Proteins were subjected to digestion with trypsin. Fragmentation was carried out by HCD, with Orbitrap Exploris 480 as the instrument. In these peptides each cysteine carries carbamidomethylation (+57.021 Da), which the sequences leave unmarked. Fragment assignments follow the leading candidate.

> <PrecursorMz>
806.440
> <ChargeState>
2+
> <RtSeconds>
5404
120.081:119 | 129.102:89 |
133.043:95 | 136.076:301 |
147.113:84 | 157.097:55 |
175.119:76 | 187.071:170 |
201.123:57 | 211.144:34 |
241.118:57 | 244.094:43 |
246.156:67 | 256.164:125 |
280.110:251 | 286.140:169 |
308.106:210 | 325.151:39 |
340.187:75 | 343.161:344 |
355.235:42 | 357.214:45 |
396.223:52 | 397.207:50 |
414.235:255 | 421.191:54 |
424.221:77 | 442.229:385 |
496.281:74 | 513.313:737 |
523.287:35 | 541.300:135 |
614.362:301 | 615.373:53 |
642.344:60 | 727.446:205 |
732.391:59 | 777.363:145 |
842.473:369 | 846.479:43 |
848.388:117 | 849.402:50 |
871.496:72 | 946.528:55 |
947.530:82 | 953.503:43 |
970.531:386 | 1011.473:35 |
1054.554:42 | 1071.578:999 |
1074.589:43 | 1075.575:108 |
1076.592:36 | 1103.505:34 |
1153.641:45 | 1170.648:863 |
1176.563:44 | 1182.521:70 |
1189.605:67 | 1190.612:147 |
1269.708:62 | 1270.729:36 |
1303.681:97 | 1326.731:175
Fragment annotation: 175.119 y1 +R, 246.156 y2 +A, 513.313 y5 +PGL, 614.362 y6 +T, 727.446 y7 +L, 842.473 y8 +D, 970.531 y9 +Q, 1071.578 y10 +T, 1170.648 y11 +V, 1269.708 y12 +V, 1326.731 y13 +G, 187.071 b2 +GE, 286.140 b3 +V, 343.161 b4 +G, 442.229 b5 +V, 541.300 b6 +V, 642.344 b7 +T, 953.503 y9-NH3, 1054.554 y10-NH3, 325.151 b4-H2O, 424.221 b5-H2O, 523.287 b6-H2O, 414.235 a5, 129.102 internal-VG-CO, 157.097 internal-VG, 201.123 internal-VT, 244.094 internal-QD, 256.164 internal-VGV, 355.235 internal-VGVV, 357.214 internal-GVVT
Peptide call: GEVGVVTQDLTPGLAR
Estimated confidence: very strong
PTMs: none
Elemental formula: C69H118N20O24
Calculated mass: 1610.8628 Da
Intensity explained: 69%
Cleavages seen: 12 of 15
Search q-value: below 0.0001
Precursor neutral mass: 1610.865 Da
Residues whose order the peaks leave open: G1-E2, P12-L14